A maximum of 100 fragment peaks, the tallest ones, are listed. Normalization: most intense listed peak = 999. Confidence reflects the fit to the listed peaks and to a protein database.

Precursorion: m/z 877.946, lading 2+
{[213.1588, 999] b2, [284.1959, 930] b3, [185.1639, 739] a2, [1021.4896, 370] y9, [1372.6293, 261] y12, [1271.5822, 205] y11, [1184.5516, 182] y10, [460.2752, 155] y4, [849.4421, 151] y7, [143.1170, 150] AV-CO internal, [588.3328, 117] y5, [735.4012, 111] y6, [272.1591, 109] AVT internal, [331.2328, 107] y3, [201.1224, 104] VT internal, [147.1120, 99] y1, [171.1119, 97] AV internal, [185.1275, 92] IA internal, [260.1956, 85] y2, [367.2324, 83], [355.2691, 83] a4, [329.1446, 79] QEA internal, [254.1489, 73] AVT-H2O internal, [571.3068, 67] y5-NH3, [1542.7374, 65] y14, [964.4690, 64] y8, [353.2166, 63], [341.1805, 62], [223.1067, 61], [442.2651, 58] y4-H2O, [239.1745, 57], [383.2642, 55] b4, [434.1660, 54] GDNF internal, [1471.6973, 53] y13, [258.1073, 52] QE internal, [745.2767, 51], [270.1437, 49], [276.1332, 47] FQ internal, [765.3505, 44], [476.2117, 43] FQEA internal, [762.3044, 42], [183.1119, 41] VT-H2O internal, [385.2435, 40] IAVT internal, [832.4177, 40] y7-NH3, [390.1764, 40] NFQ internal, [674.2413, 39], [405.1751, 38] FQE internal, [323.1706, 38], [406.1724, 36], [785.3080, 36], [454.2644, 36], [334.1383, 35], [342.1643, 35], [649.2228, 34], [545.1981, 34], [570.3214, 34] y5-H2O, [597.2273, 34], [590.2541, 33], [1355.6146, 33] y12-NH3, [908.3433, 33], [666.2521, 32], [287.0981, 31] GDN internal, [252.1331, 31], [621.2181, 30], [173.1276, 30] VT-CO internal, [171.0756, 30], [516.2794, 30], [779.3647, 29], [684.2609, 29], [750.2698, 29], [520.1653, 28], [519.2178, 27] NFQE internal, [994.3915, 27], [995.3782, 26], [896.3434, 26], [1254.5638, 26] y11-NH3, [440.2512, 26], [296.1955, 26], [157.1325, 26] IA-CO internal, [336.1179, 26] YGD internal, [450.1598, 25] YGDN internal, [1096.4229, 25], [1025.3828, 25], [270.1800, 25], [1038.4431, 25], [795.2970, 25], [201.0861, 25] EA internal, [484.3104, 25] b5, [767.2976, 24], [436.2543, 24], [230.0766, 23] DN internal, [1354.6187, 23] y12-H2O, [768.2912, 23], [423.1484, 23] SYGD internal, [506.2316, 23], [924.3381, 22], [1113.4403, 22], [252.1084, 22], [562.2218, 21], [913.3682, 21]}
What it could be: {"VIAVTSYGDNFQEAIK": 0.99}
Mods: none | Elemental formula: C79H123N19O26 | Explained intensity: 79% | Bonds covered: 14 of 15 | Precursor neutral mass: 1753.877 Da | Residues the ladder does not order: V1-I2

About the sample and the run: The sample is from Flavobacterium johnsoniae UW101. Conditions of this sample: strain: UW101; material: soluble fraction; extract: SDS-PAGE gel bands, trypsin digest. The digesting enzyme was trypsin. The instrument was Orbitrap Fusion Lumos.